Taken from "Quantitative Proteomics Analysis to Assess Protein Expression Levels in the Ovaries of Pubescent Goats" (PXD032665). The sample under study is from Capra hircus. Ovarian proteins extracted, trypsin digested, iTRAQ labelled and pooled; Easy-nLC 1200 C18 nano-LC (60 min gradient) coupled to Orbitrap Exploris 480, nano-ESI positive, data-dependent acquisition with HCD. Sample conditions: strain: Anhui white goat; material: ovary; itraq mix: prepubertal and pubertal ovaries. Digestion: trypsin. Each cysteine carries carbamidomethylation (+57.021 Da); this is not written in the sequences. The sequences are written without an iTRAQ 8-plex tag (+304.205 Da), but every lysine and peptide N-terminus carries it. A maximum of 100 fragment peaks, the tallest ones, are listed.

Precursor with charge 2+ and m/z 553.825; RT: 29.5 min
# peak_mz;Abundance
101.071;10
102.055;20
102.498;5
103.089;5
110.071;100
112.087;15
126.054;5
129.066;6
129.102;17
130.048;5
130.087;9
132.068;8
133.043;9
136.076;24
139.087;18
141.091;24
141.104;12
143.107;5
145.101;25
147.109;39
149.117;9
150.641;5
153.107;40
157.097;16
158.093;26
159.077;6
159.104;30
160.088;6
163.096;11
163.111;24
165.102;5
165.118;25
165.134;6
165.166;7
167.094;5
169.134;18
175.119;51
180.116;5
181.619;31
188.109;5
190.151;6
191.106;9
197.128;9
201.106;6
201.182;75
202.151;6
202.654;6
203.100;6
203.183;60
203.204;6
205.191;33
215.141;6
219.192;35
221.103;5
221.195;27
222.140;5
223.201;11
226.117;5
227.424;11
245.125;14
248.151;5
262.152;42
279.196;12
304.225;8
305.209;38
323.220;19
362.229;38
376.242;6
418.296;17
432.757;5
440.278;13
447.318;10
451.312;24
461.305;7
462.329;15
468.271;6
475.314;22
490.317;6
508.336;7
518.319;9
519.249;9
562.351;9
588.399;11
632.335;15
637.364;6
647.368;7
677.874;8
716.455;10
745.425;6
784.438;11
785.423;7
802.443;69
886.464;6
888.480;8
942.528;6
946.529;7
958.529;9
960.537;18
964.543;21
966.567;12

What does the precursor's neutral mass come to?
Subtract 1.00728 from the m/z and multiply the result by 2: 1105.635 Da.

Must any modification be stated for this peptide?
No.

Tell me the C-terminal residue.
Arginine, symbol R.

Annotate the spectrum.
175.119 → y1
262.152 → y2
519.249 → y5
632.335 → y6
745.425 → y7
362.229 → b1
475.314 → b2
588.399 → b3
716.455 → b5
158.093 → y1-NH3
245.125 → y2-NH3
447.318 → a2
102.055 → Imm-E
112.087 → Imm-R-NH3
305.209 → whole tag

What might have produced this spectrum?
#1 GILAGESR [95%]

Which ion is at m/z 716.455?
What appears at m/z 716.455 is b5, namely the first 5 residues (GILAG), charge 1+.

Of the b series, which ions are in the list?
b1, b2, b3 and b5.